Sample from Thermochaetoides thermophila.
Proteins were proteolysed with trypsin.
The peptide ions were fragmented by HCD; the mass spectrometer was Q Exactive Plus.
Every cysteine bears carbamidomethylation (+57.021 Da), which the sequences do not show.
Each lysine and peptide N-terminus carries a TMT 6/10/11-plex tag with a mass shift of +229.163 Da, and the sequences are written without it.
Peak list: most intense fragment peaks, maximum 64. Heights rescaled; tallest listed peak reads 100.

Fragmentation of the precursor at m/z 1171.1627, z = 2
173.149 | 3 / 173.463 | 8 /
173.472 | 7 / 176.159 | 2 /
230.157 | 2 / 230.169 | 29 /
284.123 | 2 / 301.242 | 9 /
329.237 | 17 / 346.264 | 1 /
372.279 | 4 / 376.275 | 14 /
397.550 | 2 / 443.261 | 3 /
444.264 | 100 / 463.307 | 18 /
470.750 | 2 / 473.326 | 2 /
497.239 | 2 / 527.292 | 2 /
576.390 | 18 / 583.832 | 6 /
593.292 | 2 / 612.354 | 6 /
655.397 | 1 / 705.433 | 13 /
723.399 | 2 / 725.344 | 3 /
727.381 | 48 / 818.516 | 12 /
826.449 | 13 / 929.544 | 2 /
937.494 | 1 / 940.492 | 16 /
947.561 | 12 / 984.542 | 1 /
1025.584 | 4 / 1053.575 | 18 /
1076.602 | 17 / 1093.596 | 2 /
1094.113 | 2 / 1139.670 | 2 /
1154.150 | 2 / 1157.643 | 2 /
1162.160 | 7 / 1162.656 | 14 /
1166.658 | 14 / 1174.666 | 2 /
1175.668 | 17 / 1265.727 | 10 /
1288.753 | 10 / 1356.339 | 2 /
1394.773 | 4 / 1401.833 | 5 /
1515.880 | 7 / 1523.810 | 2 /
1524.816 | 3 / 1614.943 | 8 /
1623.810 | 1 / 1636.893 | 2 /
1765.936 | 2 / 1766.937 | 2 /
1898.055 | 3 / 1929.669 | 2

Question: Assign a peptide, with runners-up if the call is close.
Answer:
* VDPADVNLLVEELELSK	very high

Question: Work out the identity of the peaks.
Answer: 444.264 [b2+]; 727.381 [b5+]; 230.169 [cleaved tag]; 576.390 [y3+]; 1053.575 [b8+]; 463.307 [y2+]; 1076.602 [y7+]; 329.237 [b1+]; 1175.668 [y8+]; 940.492 [b7+]; 376.275 [y1+]; 1166.658 [b9+]; 1162.656 [parent-NH3++]; 705.433 [y4+]; 826.449 [b6+]; 947.561 [y6+]; 818.516 [y5+]; 1265.727 [b10+]; 1288.753 [y9+]; 301.242 [a1+]; 1614.943 [y12+]; 1515.880 [y11+]; 1162.160 [parent-H2O++]; 612.354 [b4+]; 1401.833 [y10+]; 1025.584 [a8+]; 1394.773 [b11+]; 1524.816 [b12+ isotope]; 1898.055 [y15+]; 1523.810 [b12+]; 1766.937 [b14+ isotope]; 929.544 [y6-H2O+]; 1636.893 [b13+]; 1765.936 [b14+]; 284.123 [int DPA]

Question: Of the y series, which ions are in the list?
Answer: y1, y2, y3, y4, y5, y6, y7, y8, y9, y10, y11, y12 and y15.

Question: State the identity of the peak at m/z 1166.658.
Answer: You are looking at b9+ at m/z 1166.658, which corresponds to the first 9 residues (VDPADVNLL), charge 1+.

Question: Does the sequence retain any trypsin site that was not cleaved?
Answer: No site was missed.

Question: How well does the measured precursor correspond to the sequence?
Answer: m/z (calc) = 1171.1670; error = -3.6 ppm.